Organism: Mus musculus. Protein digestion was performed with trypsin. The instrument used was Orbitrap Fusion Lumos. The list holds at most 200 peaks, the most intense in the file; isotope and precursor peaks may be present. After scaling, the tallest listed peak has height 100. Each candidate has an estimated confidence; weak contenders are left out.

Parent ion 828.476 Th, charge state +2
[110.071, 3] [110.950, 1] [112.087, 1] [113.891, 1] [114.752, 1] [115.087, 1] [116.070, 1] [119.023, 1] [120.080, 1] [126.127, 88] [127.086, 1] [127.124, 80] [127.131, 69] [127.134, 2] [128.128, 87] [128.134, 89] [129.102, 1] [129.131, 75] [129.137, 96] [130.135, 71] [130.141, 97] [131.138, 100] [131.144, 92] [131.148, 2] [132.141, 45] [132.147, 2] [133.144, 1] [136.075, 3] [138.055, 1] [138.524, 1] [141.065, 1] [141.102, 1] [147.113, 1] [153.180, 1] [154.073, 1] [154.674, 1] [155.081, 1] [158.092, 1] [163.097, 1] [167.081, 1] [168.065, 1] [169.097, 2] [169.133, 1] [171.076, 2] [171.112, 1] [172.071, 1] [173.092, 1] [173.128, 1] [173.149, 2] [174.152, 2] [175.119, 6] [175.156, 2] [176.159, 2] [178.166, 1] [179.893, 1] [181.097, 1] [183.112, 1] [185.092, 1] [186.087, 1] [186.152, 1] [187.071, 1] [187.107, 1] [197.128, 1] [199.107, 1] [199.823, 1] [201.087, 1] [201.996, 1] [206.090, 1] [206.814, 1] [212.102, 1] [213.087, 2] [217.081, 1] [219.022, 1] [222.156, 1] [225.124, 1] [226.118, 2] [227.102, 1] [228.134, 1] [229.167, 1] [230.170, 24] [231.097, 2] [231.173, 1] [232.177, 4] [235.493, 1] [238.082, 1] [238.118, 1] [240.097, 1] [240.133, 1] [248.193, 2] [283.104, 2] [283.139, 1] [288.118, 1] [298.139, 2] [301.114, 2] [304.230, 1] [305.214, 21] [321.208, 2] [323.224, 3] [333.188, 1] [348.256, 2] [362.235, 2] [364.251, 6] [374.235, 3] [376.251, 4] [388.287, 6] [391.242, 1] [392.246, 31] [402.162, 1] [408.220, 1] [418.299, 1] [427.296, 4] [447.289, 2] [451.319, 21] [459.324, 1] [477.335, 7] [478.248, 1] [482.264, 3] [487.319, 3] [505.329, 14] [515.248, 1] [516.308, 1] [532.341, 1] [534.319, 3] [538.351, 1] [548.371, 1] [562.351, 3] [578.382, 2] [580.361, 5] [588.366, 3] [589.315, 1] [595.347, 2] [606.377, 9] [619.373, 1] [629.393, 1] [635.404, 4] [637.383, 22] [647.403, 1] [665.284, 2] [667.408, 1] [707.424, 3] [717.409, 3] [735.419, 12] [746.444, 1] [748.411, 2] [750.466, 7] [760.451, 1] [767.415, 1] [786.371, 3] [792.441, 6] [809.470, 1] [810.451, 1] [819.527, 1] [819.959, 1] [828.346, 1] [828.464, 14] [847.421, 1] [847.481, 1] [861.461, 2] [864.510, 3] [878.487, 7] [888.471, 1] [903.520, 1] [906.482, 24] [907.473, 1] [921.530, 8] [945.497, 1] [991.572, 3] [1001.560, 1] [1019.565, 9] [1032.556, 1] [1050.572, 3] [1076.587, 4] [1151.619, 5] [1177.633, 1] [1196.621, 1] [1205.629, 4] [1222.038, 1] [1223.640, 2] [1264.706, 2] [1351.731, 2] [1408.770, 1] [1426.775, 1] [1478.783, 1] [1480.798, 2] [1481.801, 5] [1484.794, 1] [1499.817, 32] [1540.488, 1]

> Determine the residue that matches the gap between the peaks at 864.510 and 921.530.
Taking the difference yields 57.020, in agreement with glycine (G), residue mass 57.021.

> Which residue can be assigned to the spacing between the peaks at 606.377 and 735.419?
That is a gap of 129.042, so it matches glutamate (E) (residue mass 129.043).

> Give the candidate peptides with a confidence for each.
{"[TMTpro]-SITEGNIGEK[TMTpro]": "near certain"}

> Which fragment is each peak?
126.13 is reporter ion, 127.12 is reporter ion, 127.13 is reporter ion, 127.13 is reporter ion, 128.13 is reporter ion, 128.13 is reporter ion, 129.13 is reporter ion, 129.14 is reporter ion, 130.14 is reporter ion, 130.14 is reporter ion, 131.14 is reporter ion, 131.14 is reporter ion, 131.15 is reporter ion, 132.14 is reporter ion, 132.15 is reporter ion, 133.14 is reporter ion, 171.11 is int IG, 172.07 is int GN, 187.07 is int EG, 213.09 is int TE-H2O, 228.13 is int NI, 231.10 is int TE, 283.10 is int EGN-H2O, 288.12 is int TEG, 301.11 is int EGN, 305.21 is tag ion, 364.25 is a1, 392.25 is b1, 402.16 is int TEGN, 451.32 is y1, 477.34 is a2, 487.32 is b2-H2O, 505.33 is b2, 562.35 is y2-H2O, 578.38 is a3, 580.36 is y2, 588.37 is b3-H2O, 606.38 is b3, 619.37 is y3-H2O, 637.38 is y3, 707.42 is a4, 717.41 is b4-H2O, 735.42 is b4, 750.47 is y4, 792.44 is b5, 819.96 is precursor-NH3^2, 847.48 is y5-NH3, 864.51 is y5, 878.49 is a6, 888.47 is b6-H2O, 903.52 is y6-H2O, 906.48 is b6, 921.53 is y6, 991.57 is a7, 1001.56 is b7-H2O, 1019.57 is b7, 1032.56 is y7-H2O, 1050.57 is y7, 1076.59 is b8, 1151.62 is y8, 1177.63 is a9, 1205.63 is b9, 1264.71 is y9